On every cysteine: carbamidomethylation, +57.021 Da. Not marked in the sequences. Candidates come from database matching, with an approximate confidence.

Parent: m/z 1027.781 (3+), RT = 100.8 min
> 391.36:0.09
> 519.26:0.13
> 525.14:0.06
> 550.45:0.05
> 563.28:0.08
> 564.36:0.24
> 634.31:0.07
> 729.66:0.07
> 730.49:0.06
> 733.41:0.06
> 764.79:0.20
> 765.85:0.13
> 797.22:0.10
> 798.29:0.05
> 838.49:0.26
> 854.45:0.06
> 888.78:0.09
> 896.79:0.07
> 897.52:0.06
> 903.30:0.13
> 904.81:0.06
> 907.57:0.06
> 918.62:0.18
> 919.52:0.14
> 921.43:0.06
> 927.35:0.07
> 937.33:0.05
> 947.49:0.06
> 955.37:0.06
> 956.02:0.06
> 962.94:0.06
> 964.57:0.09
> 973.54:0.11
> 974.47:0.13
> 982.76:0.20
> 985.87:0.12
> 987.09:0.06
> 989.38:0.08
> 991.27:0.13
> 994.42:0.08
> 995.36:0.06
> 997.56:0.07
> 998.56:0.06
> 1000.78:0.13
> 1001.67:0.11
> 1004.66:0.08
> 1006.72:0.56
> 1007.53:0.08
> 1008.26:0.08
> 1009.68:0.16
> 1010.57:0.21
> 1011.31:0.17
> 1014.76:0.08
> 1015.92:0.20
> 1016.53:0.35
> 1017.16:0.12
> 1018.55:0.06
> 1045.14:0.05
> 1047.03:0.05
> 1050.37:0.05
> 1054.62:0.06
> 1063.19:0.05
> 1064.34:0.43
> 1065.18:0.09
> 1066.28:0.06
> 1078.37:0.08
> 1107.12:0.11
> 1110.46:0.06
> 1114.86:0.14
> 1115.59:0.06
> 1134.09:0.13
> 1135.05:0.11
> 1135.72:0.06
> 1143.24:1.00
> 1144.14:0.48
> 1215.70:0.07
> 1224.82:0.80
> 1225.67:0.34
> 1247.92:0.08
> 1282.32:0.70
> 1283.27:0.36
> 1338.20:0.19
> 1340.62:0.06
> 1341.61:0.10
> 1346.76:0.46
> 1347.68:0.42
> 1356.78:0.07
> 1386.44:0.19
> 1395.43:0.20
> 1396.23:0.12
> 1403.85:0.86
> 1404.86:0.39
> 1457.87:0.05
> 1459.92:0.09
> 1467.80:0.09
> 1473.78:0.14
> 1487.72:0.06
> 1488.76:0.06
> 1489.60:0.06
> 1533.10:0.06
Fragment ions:
| m/z | ion |
|---|---|
| 391.36 | y3 |
| 907.57 | y8 |
| 964.57 | y9 |
| 564.36 | y10^2 |
| 1356.78 | y12 |
| 1457.87 | y13 |
| 729.66 | y13^2 |
| 764.79 | y14^2 |
| 838.49 | y15^2 |
| 918.62 | y16^2 |
| 982.76 | y17^2 |
| 1064.34 | y18^2 |
| 1114.86 | y19^2 |
| 1143.24 | y20^2 |
| 1224.82 | y21^2 |
| 1346.76 | y23^2 |
| 1403.85 | y24^2 |
| 1467.80 | y25^2 |
| 634.31 | b5 |
| 797.22 | b6 |
| 955.37 | b8 |
| 947.49 | y9-NH3 |
| 1134.09 | y20-H2O^2 |
| 937.33 | b8-H2O |
| 519.26 | y4 or b4 |
| 1282.32 | y22^2 or b22^2 |
| 798.29 | b6 13C |
ID: M(+15.99)QNEDYGTYQCFATNDYGTSLSKPFK
P(correct): 0.70
Other contenders: M(+15.99)QNEDYGTYQCFATNDYGTSISKPFK (confidence 0.25)
Neutral mass: 3080.321 Da

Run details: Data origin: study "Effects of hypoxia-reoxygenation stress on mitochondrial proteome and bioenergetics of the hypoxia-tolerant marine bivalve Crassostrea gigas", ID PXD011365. Biological source: Magallana gigas. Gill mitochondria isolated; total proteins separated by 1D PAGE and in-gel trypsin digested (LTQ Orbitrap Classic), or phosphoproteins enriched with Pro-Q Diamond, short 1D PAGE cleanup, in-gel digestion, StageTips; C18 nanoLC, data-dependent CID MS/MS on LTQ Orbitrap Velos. Recorded for this sample: material: gill mitochondria; extract: phosphoprotein-enriched mitochondrial proteins. enzyme=trypsin. Fragmentation technique: CID. The fragment scans are low resolution (about ±0.5 m/z).